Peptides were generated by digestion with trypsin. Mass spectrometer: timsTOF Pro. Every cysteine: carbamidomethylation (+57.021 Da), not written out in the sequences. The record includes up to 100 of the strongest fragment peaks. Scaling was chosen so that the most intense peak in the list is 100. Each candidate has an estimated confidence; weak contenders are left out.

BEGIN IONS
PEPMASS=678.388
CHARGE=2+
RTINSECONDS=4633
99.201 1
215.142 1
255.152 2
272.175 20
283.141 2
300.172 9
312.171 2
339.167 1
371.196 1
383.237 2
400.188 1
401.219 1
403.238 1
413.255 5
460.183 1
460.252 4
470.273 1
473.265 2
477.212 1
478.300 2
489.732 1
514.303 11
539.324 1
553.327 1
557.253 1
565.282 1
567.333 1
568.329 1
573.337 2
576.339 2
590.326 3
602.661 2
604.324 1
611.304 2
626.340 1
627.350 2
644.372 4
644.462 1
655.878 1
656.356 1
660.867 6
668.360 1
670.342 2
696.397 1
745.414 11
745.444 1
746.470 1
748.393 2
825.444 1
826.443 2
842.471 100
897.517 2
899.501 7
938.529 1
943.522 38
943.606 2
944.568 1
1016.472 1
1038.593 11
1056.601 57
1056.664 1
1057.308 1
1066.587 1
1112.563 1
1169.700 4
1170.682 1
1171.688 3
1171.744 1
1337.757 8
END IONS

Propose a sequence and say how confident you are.
  WILTPTALGEVR - very strong

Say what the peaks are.
* 842.471 = y8
* 1056.601 = y10
* 943.522 = y9
* 272.175 = a2
* 514.303 = b4
* 1038.593 = y10-18
* 745.414 = y7
* 300.172 = b2
* 413.255 = b3
* 460.252 = y4
* 1169.700 = y11
* 644.372 = y6
* 573.337 = y5
* 576.339 = y11-18^2+
* 627.350 = y6-17
* 825.444 = y8-17
* 403.238 = y3

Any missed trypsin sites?
Missed sites: 0.

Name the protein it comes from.
Alpha-2-macroglobulin-like (LOC115206172, A0A673Z9L2, Salmo trutta), residues 815 to 826; number of other genes with the same peptide: 3.